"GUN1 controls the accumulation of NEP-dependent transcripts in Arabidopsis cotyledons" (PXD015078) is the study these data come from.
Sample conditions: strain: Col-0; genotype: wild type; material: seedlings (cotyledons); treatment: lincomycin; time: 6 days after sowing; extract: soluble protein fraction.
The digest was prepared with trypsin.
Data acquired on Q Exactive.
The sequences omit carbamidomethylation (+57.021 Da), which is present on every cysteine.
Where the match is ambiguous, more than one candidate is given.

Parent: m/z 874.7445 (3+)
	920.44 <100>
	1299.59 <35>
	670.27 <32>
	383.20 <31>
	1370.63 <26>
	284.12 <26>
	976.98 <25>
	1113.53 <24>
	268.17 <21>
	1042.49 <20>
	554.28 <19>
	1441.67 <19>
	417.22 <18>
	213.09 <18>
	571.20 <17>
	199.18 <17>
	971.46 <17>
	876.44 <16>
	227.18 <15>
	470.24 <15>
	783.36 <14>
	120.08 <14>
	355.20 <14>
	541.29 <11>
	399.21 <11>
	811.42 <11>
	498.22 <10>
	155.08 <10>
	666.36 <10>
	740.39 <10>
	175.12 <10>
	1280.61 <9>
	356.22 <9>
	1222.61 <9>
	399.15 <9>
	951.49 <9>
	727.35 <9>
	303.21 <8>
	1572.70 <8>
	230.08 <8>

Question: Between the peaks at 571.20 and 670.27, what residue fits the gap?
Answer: The spacing of 99.07 matches valine (V), whose residue mass is 99.07.

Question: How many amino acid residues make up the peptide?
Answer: A total of 27 residues.

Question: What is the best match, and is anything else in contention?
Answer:
#1 GDDPDAVIPGLMAAGEAACASVHGANR (confidence 99%)

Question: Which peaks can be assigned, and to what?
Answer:
175.12  y1 +R
417.22  y4 +GAN
554.28  y5 +H
740.39  y7 +SV
811.42  y8 +A
971.46  y9 +C
1042.49  y10 +A
1113.53  y11 +A
1299.59  y13 +GE
1370.63  y14 +A
1441.67  y15 +A
1572.70  y16 +M
920.44  y19 2+ +PGL
976.98  y20 2+ +I
571.20  b6
670.27  b7 +V
783.36  b8 +I
155.08  internal PG
213.09  internal DP
268.17  internal IPG
284.12  internal PDA
383.20  internal PDAV
399.15  internal DPDA
399.21  internal PGLM
470.24  internal PGLMA
541.29  internal PGLMAA

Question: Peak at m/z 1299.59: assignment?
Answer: That's y13 at m/z 1299.59, in other words the last 13 residues (GEAACASVHGANR), charge 1+.

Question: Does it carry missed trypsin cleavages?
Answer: Count: 0.